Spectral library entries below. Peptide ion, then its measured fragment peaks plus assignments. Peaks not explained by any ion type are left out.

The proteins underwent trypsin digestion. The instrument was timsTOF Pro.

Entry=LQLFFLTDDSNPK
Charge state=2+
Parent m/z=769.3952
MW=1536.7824
242.147; 0.12 <b2+>
355.230; 0.35 <b3+>
358.207; 0.06 <y3+>
408.228; 0.20 <int(LFF)>
445.236; 0.07 <y4+>
502.298; 0.17 <b4+>
521.309; 0.11 <int(LFFL)>
560.265; 0.05 <y5+>
583.285; 0.05 <y10-H2O++>
621.375; 0.09 <a5+>
649.372; 0.06 <b5+>
675.296; 0.15 <y6+>
703.850; 0.06 <y12-H2O++>
759.319; 0.11 <y7-NH3+>
760.380; 0.22 <prec-H2O++>
762.457; 0.07 <b6+>
776.339; 0.63 <y7+>
889.419; 0.97 <y8+>
1036.495; 1.00 <y9+>
1183.557; 0.71 <y10+>
1296.636; 0.22 <y11+>
1297.647; 0.27 <y11+ 13C>
//
Confidence in the match: 99%

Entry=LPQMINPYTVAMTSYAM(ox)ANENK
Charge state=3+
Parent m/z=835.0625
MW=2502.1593
344.158; 0.25 <int(PYT-H2O)>
362.170; 0.06 <int(PYT)>
390.199; 0.05 <y3+>
442.247; 0.08 <a4+>
469.174; 0.07 <int(SYAM(ox))>
470.240; 0.06 <b4+>
504.242; 0.19 <y4+>
557.266; 0.14 <y5-H2O+>
575.278; 0.21 <y5+>
583.326; 0.50 <b5+>
584.282; 0.26 <int(PQMIN)>
658.313; 0.15 <y6-CH4SO+>
680.341; 0.13 <b6-NH3+>
697.368; 1.00 <b6+>
705.282; 0.06 <y6-NH3+>
722.313; 0.34 <y6+>
793.347; 0.71 <y7+>
794.430; 0.10 <b7+>
929.486; 0.24 <a8+>
956.412; 0.45 <y8+>
957.482; 0.09 <b8+>
979.445; 0.10 <y9-CH4SO+>
1025.437; 0.13 <y9-H2O+>
1040.518; 0.67 <b9-H2O+>
1043.443; 0.38 <y9+>
1058.528; 0.82 <b9+>
1080.491; 0.15 <y10-CH4SO+>
1127.468; 0.09 <y10-NH3+>
1144.488; 0.41 <y10+>
1157.589; 0.06 <b10+>
1211.538; 0.11 <y11-CH4SO+>
1228.638; 0.14 <b11+>
1346.579; 0.09 <y12+>
1460.717; 0.18 <b13+>
//
Confidence in the match: 98%

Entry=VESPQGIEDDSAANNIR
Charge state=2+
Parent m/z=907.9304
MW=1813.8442
283.137; 0.02 <int(PQG)>
313.149; 0.02 <int(SPQ)>
516.287; 0.07 <y4+>
525.263; 0.03 <int(PQGIE)>
541.264; 0.03 <b5+>
587.323; 0.02 <y5+>
598.280; 0.04 <b6+>
640.288; 0.02 <int(PQGIED)>
658.362; 0.03 <y6+>
683.370; 0.04 <a7+>
711.368; 0.12 <b7+>
745.393; 0.06 <y7+>
840.408; 0.05 <b8+>
860.419; 0.05 <y8+>
898.921; 0.06 <prec-H2O++>
975.447; 0.08 <y9+>
1104.490; 0.24 <y10+>
1217.573; 0.03 <y11+>
1274.591; 0.08 <y12+>
1499.703; 1.00 <y14+>
1568.729; 0.09 <y15-H2O+>
1586.736; 0.55 <y15+>
1814.849; 0.59 <prec+>
//
Confidence in the match: 99%